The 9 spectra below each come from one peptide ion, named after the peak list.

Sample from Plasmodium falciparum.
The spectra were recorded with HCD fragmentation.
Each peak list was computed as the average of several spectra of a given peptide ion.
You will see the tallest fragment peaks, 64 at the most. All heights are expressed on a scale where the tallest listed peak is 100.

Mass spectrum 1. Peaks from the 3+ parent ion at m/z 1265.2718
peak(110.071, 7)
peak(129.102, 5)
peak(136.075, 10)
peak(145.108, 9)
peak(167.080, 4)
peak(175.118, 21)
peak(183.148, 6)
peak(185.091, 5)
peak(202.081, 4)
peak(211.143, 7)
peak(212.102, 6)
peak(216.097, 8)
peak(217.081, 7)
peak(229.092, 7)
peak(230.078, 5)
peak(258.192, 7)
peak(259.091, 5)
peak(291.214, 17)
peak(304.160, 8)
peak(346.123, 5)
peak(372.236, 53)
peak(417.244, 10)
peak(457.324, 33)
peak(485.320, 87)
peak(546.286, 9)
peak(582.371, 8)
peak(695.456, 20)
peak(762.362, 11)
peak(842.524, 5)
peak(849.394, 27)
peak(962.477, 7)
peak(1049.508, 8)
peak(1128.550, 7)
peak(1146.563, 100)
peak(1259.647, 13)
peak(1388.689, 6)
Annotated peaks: 175.118: y1 +R; 304.160: y2 +E; 417.244: y3 +I; 546.286: y4 +E; 762.362: y6 +SE; 849.394: y7 +S; 962.477: y8 +L; 1049.508: y9 +S; 1146.563: y10 +P; 1259.647: y11 +L; 1388.689: y12 +E; 258.192: b1 +(+144.10)-I; 372.236: b2 +N; 485.320: b3 +I; 582.371: b4 +P; 695.456: b5 +I; 842.524: b6 +F; 1128.550: y10-H2O; 457.324: a3; 167.080: int PS-H2O; 183.148: int IP-CO; 185.091: int PS; 202.081: int NS; 211.143: int IP; 216.097: int SQ; 217.081: int DT; 229.092: int NN; 259.091: int EE; 346.123: int EDT; 145.108: intact tag
Leading candidate: (+144.10)-INIPIFNSQTNTEEDTNNSEELPSLSSEEIER, secure, 99%
Intensity explained: 91%

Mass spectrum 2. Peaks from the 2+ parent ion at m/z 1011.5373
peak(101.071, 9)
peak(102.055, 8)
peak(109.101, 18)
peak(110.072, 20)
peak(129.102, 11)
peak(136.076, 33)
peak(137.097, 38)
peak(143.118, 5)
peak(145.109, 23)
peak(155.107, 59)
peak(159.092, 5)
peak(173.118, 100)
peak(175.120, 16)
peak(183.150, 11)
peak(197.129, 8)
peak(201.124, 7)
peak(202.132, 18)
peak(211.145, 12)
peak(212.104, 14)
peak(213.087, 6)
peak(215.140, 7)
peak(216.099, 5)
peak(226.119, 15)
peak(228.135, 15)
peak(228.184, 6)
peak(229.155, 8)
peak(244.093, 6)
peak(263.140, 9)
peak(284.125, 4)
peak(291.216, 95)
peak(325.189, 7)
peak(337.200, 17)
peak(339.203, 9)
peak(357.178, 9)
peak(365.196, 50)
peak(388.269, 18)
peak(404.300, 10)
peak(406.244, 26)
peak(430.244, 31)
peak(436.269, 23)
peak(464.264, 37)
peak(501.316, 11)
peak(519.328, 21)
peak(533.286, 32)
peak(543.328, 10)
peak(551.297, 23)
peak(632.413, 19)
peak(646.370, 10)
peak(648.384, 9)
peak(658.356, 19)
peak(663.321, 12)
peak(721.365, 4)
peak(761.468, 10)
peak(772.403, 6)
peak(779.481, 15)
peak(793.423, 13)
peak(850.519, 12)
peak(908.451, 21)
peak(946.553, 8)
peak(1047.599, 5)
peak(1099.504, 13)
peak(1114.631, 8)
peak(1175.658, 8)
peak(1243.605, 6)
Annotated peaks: 291.216: y1 +K(+144.10); 406.244: y2 +D; 519.328: y3 +I; 632.413: y4 +L; 779.481: y5 +F; 850.519: y6 +A; 1114.631: y8 +YT; 202.132: b1 +(+144.10)-G; 365.196: b2 +Y; 464.264: b3 +V; 551.297: b4 +S; 793.423: b6 +LE; 908.451: b7 +D; 1243.605: b10 +YTA; 501.316: y3-H2O; 761.468: y5-H2O; 533.286: b4-H2O; 646.370: b5-H2O; 337.200: a2; 436.269: a3; 201.124: int SL; 263.140: int YV; 102.055: E immonium; 136.076: Y immonium; 145.109: intact tag
Leading candidate: (+144.10)-GYVSLEDYTAFLIDK(+144.10), secure, 99%
Intensity explained: 49%

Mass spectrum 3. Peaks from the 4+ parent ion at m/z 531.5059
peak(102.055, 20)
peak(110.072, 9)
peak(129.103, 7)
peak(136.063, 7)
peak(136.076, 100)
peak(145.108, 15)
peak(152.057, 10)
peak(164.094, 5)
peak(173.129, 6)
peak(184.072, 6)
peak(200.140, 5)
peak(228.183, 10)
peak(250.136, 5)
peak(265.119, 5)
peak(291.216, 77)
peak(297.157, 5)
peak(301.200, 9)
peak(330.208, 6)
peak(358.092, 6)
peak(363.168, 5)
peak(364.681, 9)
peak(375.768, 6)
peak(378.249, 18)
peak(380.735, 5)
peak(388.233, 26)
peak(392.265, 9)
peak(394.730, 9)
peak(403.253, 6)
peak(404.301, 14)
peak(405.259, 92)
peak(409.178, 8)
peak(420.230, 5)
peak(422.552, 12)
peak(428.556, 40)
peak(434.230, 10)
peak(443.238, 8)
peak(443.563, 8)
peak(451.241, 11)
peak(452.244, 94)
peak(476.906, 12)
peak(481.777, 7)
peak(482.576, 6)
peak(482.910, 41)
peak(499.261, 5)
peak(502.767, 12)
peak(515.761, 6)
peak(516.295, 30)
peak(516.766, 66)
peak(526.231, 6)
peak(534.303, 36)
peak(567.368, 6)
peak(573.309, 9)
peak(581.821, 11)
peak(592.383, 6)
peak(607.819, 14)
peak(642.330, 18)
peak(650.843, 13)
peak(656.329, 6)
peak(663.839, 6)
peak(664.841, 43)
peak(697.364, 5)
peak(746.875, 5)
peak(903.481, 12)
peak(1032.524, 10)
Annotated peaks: 291.216: y1 +K(+144.10); 405.259: y2 +N; 534.303: y3 +E; 697.364: y4 +Y; 330.208: b3(2+) +(+144.10)-K(+144.10)QN; 394.730: b4(2+) +E; 903.481: b5 +D; 452.244: b5(2+); 1032.524: b6 +E; 516.766: b6(2+); 573.309: b7(2+) +I; 388.233: y2-NH3; 516.295: y3-H2O; 443.238: b5-H2O(2+); 607.819: b8-H3PO4(2+); 664.841: b9-H3PO4(2+); 102.055: E immonium; 136.076: Y immonium; 145.108: intact tag
Leading candidate: (+144.10)-K(+144.10)QNEDEIS(+79.97)NYENK(+144.10), secure, 99%
Intensity explained: 61%

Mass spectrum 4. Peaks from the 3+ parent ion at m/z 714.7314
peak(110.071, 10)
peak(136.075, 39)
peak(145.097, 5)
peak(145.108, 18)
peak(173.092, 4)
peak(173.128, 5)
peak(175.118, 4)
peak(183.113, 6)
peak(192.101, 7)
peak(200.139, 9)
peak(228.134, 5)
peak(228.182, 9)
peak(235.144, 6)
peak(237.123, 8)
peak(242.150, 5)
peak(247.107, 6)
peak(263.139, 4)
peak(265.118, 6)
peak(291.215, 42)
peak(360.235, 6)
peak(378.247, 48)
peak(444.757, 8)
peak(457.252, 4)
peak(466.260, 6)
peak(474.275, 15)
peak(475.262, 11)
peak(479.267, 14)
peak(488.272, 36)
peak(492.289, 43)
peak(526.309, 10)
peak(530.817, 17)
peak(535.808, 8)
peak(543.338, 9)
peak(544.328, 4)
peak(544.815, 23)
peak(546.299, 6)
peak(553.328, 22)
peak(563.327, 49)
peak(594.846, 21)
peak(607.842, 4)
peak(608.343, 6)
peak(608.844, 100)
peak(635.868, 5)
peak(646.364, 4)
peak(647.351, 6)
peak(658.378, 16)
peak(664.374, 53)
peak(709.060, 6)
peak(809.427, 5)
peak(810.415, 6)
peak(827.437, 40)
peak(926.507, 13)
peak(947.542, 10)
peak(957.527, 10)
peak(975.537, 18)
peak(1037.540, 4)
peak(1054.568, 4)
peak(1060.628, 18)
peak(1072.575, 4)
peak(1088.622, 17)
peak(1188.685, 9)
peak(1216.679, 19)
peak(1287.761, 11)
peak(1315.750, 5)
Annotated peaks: 291.215: y1 +K(+144.10); 378.247: y2 +S; 492.289: y3 +N; 563.327: y4 +A; 664.374: y5 +T; 827.437: y6 +Y; 926.507: y7 +V; 1054.568: y8 +Q; 543.338: b3 +(+144.10)-LER; 444.757: b6(2+) +PFT; 975.537: b7 +S; 488.272: b7(2+); 1088.622: b8 +I; 544.815: b8(2+); 1216.679: b9 +Q; 608.844: b9(2+); 1315.750: b10 +V; 658.378: b10(2+); 360.235: y2-H2O; 474.275: y3-H2O; 475.262: y3-NH3; 546.299: y4-NH3; 646.364: y5-H2O; 647.351: y5-NH3; 809.427: y6-H2O; 810.415: y6-NH3; 1037.540: y8-NH3; 526.309: b3-NH3; 957.527: b7-H2O; 479.267: b7-H2O(2+); 535.808: b8-H2O(2+); 947.542: a7; 1060.628: a8; 1188.685: a9; 1287.761: a10; 709.060: p-NH3(3+); 145.097: int TA-CO; 173.092: int TA; 200.139: int QV-CO; 228.134: int QV; 235.144: int VY-CO; 237.123: int YT-CO; 242.150: int IQ; 247.107: int YT-H2O; 263.139: int VY; 265.118: int YT; 136.075: Y immonium; 145.108: intact tag
Leading candidate: (+144.10)-LERPFTSIQVYTANSK(+144.10), secure, 99%
Intensity explained: 86%; Organism: Plasmodium falciparum

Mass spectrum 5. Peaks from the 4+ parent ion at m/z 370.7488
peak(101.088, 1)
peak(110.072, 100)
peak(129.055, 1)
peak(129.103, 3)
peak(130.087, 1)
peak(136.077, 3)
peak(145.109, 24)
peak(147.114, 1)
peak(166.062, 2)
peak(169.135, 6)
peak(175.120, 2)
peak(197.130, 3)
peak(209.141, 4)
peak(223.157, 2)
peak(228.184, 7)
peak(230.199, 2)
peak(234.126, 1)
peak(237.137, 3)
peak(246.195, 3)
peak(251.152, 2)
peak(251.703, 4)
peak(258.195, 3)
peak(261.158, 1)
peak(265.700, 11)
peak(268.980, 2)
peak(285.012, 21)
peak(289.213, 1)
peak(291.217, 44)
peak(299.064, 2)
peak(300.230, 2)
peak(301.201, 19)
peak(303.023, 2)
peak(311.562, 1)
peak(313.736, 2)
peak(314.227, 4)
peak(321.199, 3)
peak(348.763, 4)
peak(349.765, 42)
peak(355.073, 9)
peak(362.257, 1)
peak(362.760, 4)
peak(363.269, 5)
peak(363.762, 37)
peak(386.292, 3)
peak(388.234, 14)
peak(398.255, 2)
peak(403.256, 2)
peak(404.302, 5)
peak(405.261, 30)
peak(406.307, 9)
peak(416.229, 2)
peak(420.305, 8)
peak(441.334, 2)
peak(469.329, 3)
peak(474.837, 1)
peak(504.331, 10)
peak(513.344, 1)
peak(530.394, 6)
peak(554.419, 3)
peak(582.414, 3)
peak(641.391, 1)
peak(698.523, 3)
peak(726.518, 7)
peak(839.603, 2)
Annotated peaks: 291.217: y1 +K(+144.10); 405.261: y2 +N; 504.331: y3 +V; 641.391: y4 +H; 321.199: y4(2+); 258.195: b1 +(+144.10)-I; 530.394: b2 +K(+144.10); 265.700: b2(2+); 314.227: b3(2+) +P; 726.518: b4 +V; 363.762: b4(2+); 839.603: b5 +L; 420.305: b5(2+); 388.234: y2-NH3; 230.199: a1; 698.523: a4; 169.135: int PV-CO; 197.130: int PV; 209.141: int HV-CO; 223.157: int LH-CO; 237.137: int HV; 251.152: int LH; 469.329: int K(+144.10)PV; 582.414: int K(+144.10)PVL; 110.072: H immonium; 145.109: intact tag
Leading candidate: (+144.10)-IK(+144.10)PVLHVNK(+144.10), secure, 99%
Intensity explained: 65%

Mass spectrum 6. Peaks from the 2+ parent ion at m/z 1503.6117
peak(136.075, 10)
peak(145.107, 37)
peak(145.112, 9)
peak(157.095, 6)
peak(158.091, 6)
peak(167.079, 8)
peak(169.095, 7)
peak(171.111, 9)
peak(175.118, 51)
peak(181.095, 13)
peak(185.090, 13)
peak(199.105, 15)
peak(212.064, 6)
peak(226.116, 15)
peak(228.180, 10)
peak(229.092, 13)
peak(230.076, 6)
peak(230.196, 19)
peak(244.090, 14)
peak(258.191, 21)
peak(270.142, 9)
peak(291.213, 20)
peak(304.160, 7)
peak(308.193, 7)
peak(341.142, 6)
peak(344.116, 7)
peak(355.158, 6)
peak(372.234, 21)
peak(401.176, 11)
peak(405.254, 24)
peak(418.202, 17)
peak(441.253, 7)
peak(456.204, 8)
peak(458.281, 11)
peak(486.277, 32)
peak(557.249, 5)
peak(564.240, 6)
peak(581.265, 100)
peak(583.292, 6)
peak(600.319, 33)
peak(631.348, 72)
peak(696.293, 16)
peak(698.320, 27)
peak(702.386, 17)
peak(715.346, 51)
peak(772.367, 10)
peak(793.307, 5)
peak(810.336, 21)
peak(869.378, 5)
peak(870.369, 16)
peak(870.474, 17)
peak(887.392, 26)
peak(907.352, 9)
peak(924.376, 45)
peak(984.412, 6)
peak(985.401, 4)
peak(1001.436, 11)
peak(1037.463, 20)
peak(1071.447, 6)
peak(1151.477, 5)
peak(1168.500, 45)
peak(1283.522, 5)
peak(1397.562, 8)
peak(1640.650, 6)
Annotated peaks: 175.118: y1 +R; 304.160: y2 +E; 418.202: y3 +N; 581.265: y4 +Y; 696.293: y5 +D; 810.336: y6 +N; 924.376: y7 +N; 1037.463: y8 +I; 1168.500: y9 +M; 1283.522: y10 +D; 1397.562: y11 +N; 1640.650: y13 +NE; 258.191: b1 +(+144.10)-L; 372.234: b2 +N; 486.277: b3 +N; 600.319: b4 +N; 715.346: b5 +D; 772.367: b6 +G; 887.392: b7 +D; 1001.436: b8 +N; 158.091: y1-NH3; 401.176: y3-NH3; 564.240: y4-NH3; 793.307: y6-NH3; 907.352: y7-NH3; 1151.477: y9-NH3; 583.292: b4-NH3; 698.320: b5-NH3; 869.378: b7-H2O; 870.369: b7-NH3; 984.412: b8-NH3; 1071.447: b9-NH3; 230.196: a1; 458.281: a3; 229.092: int NN; 230.076: int ND; 244.090: int NE; 344.116: int NND; 136.075: Y immonium; 145.107: intact tag; 985.401: b8-NH3 isotope
Leading candidate: (+144.10)-LNNNDGDNSYDNENDMINNDYNER, secure, 99%
Intensity explained: 72%

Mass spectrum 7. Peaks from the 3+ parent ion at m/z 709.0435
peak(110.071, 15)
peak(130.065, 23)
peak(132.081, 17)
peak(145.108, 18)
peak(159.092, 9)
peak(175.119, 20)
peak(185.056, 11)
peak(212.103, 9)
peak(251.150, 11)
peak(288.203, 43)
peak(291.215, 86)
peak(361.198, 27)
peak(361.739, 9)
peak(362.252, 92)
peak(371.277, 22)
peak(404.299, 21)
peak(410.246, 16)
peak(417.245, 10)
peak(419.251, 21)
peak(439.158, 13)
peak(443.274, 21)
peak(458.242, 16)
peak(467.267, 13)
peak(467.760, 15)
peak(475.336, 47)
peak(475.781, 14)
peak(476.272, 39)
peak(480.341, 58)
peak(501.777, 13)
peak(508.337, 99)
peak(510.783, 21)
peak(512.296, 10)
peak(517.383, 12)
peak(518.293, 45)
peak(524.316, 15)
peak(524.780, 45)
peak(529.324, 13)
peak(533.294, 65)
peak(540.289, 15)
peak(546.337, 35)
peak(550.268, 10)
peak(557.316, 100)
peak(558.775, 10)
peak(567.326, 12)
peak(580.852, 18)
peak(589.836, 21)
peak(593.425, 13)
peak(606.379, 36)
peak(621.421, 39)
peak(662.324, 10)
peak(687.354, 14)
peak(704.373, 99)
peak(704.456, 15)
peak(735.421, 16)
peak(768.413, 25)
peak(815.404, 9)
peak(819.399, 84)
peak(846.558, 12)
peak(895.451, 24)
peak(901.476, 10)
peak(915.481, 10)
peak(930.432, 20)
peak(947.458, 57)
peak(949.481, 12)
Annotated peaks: 175.119: y1 +R; 288.203: y2 +I; 417.245: y3 +E; 518.293: y4 +T; 704.373: y5 +W; 819.399: y6 +D; 947.458: y7 +Q; 371.277: b2 +(+144.10)-LL; 508.337: b3 +H; 621.421: b4 +I; 361.739: b5(2+) +T; 419.251: b6(2+) +D; 476.272: b7(2+) +N; 533.294: b8(2+) +N; 589.836: b9(2+) +L; 930.432: y7-NH3; 704.456: b5-H2O; 410.246: b6-H2O(2+); 467.267: b7-H2O(2+); 467.760: b7-NH3(2+); 524.780: b8-NH3(2+); 480.341: a3; 593.425: a4; 251.150: int LH; 110.071: H immonium; 159.092: W immonium; 145.108: intact tag
Leading candidate: (+144.10)-LLHITDNNLQDWTEIR, secure, 99%
Intensity explained: 52%

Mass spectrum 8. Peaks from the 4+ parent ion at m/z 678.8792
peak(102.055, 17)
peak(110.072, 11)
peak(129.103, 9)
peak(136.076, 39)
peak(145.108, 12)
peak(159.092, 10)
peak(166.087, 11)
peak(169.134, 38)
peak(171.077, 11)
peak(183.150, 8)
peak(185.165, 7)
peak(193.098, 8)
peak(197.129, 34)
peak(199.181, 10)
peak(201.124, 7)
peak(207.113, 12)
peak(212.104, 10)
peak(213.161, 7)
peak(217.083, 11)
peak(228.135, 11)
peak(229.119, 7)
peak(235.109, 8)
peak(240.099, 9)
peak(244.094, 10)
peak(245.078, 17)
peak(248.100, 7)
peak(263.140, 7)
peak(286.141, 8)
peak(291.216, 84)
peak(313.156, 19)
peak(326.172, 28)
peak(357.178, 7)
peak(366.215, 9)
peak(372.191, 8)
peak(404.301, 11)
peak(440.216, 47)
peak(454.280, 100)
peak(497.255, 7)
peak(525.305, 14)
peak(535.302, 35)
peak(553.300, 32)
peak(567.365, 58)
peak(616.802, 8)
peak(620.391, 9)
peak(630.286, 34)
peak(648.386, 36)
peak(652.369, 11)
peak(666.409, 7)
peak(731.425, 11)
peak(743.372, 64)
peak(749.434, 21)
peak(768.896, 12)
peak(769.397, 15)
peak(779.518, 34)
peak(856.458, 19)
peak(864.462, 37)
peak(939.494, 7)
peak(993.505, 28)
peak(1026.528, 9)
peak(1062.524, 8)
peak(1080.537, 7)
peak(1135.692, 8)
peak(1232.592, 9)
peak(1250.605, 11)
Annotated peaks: 291.216: y1 +K(+144.10); 454.280: y2 +Y; 567.365: y3 +L; 779.518: y5 +VL; 1135.692: y8 +ENI; 666.409: y10(2+) +PV; 535.302: b3 +(+144.10)-IYN; 648.386: b4 +L; 749.434: b5 +T; 864.462: b6 +D; 993.505: b7 +E; 1080.537: b8 +S; 731.425: b5-H2O; 1062.524: b8-H2O; 1250.605: b10-H2O; 620.391: a4; 169.134: int PV-CO; 185.165: int IV-CO; 197.129: int PV; 201.124: int SI; 213.161: int IV; 217.083: int TD; 228.135: int NL; 229.119: int VE; 244.094: int EN; 245.078: int DE; 326.172: int PVE; 357.178: int ENI; 440.216: int PVEN; 553.300: int PVENI; 652.369: int PVENIV; 102.055: E immonium; 136.076: Y immonium; 145.108: intact tag
Leading candidate: (+144.10)-IYNLTDESTSIPVENIVLLYK(+144.10), secure, 99%
Intensity explained: 69%

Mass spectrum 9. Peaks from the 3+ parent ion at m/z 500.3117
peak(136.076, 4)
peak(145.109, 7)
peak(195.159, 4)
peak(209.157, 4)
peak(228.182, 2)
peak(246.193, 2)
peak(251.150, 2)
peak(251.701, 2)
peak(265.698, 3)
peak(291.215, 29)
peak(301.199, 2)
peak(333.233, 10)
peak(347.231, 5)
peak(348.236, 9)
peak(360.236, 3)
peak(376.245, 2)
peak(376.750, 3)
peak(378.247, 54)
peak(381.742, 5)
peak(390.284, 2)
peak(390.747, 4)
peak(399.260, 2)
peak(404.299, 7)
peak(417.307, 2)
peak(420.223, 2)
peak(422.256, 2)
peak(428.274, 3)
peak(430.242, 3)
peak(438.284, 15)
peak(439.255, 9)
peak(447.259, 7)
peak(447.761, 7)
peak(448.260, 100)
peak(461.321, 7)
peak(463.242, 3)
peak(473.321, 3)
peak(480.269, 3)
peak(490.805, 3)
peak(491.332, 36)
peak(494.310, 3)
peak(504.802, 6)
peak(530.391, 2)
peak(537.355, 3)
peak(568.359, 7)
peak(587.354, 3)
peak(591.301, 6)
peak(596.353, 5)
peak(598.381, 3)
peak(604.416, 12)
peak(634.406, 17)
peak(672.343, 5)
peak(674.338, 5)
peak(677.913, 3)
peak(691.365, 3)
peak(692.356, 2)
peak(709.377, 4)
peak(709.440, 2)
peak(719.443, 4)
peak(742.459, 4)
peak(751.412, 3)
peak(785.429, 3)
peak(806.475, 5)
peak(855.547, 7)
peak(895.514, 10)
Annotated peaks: 291.215: y1 +K(+144.10); 378.247: y2 +S; 491.332: y3 +L; 604.416: y4 +I; 719.443: y5 +D; 806.475: y6 +S; 417.307: b1 +(+144.10)-K(+144.10); 209.157: b1(2+); 530.391: b2 +L; 265.698: b2(2+); 347.231: b3(2+) +Y; 390.747: b4(2+) +S; 895.514: b5 +D; 448.260: b5(2+); 504.802: b6(2+) +I; 360.236: y2-H2O; 473.321: y3-H2O; 381.742: b4-H2O(2+); 439.255: b5-H2O(2+); 596.353: b8-NH3(2+); 494.310: p-H2O(3+); 136.076: Y immonium; 145.109: intact tag
Leading candidate: (+144.10)-K(+144.10)LYSDILSK(+144.10), secure, 99%
Intensity explained: 62%